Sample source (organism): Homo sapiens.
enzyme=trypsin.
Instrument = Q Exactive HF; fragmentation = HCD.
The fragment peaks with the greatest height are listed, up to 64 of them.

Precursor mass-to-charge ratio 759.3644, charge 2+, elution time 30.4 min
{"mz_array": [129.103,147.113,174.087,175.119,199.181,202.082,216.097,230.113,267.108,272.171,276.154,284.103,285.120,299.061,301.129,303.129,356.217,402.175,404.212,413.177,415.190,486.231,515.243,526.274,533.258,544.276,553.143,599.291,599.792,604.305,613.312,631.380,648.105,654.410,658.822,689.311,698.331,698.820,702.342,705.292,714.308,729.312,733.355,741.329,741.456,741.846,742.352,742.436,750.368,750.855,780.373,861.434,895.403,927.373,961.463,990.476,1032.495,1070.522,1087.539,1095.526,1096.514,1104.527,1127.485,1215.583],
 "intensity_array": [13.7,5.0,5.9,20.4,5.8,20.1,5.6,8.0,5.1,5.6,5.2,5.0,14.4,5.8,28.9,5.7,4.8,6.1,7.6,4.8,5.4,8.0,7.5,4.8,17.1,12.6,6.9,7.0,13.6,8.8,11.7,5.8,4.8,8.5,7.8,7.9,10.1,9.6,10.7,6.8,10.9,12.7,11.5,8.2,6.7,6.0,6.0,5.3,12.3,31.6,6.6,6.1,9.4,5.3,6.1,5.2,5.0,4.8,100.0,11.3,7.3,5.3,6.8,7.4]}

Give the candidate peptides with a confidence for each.
NSTQPEKESNLDR [99%]

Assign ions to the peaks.
174.087: a2
175.119: y1
202.082: b2
230.113: int. TQ
285.120: b3-H2O
303.129: b3
413.177: b4-H2O
544.276: y9++
599.291: y10-H2O++
599.792: y10-NH3++
604.305: y5
658.822: y11++
702.342: y12++
733.355: y6
750.368: precursor-H2O++
750.855: precursor-NH3++
861.434: y7
990.476: y8
1070.522: y9-NH3
1087.539: y9
1215.583: y10

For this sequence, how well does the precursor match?
Error in ppm: +1.6 (calculated m/z 759.3632).

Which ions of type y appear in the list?
y1, y5, y6, y7, y8, y9, y10, y11 and y12.

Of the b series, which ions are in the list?
b2 and b3.

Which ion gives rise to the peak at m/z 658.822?
The signal at m/z 658.822 is annotated y11++: the last 11 residues (TQPEKESNLDR), charge 2+.